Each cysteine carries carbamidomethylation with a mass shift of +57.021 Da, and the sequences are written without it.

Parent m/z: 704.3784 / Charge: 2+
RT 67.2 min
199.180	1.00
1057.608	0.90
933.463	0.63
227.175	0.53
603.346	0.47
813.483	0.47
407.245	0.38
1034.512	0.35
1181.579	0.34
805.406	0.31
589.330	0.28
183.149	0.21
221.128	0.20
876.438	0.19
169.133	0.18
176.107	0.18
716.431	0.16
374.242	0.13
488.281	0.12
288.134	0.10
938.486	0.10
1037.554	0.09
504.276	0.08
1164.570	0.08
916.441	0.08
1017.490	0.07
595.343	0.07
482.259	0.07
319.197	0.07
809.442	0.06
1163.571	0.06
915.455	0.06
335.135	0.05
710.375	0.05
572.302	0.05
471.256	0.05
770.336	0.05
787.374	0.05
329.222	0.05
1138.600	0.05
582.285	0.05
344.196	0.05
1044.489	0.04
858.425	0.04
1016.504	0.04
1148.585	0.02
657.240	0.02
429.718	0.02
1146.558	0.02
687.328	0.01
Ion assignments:
199.180,a2
227.175,b2
374.242,b3
429.718,y8-H2O^2
471.256,y4-NH3
488.281,y4
572.302,y5-NH3
582.285,y11-H2O^2
589.330,y5
603.346,b6
687.328,y6-NH3
805.406,y7
858.425,y8-H2O
876.438,y8
915.455,y9-H2O
916.441,y9-NH3
933.463,y9
1016.504,b10-H2O
1017.490,b10-NH3
1034.512,b10
1163.571,y11-H2O
1164.570,y11-H2O isotope
1181.579,y11
First choice: LIFTGATDTNNLK
Confidence: 99%
PTMs: none
Elemental formula: C62H102N16O21
Monoisotopic mass: 1406.7405 Da
Precursor mass error: +1.2 ppm
Explained intensity: 57%
Bonds covered: 8 of 12
Protein's organism: Salmo salar
Precursor neutral mass: 1406.742 Da

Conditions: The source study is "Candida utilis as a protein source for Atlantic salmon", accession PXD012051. Species sampled: Salmo salar. The sample: material: blood plasma. Proteolysis: trypsin. Spectrometer: Q Exactive.